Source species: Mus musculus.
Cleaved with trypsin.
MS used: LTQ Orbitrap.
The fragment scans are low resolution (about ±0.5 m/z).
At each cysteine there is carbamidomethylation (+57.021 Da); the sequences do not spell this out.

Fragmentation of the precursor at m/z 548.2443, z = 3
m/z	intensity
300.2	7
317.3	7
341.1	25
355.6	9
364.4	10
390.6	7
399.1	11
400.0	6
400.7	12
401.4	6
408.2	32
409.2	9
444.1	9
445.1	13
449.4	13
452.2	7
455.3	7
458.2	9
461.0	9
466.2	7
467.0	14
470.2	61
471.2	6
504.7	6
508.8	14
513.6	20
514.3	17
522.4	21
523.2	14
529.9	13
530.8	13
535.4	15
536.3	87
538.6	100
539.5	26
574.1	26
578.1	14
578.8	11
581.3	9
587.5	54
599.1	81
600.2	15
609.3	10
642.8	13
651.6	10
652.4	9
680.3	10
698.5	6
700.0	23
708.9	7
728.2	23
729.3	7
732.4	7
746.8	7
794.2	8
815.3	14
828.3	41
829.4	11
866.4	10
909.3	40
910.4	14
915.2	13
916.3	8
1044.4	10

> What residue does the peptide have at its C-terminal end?
Arginine, symbol R.

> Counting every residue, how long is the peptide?
Length: 13 residues.

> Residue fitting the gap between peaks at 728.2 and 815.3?
The distance between the peaks is 87.1, which fits the residue mass of serine (S), 87.0.

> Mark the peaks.
ion	m/z
y4^2	300.2
y2	341.1
y6^2	408.2
b8-H2O^2	449.4
y3-H2O	452.2
b8^2	458.2
y3	470.2
y3+i	471.2
b9-H2O^2	513.6
b10^2	587.5
y4	599.1
y4+i	600.2
b11-H2O^2	642.8
b11^2	651.6
y11^2	708.9
y5	728.2
y5+i	729.3
y6	815.3
b7	828.3
b7+i	829.4
b9	1044.4

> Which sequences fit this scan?
IIHEDGYSEEECR(+6.02)
Est. probability: 99%
Alternative assignments: nothing close

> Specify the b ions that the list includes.
b7, b8, b9, b10 and b11.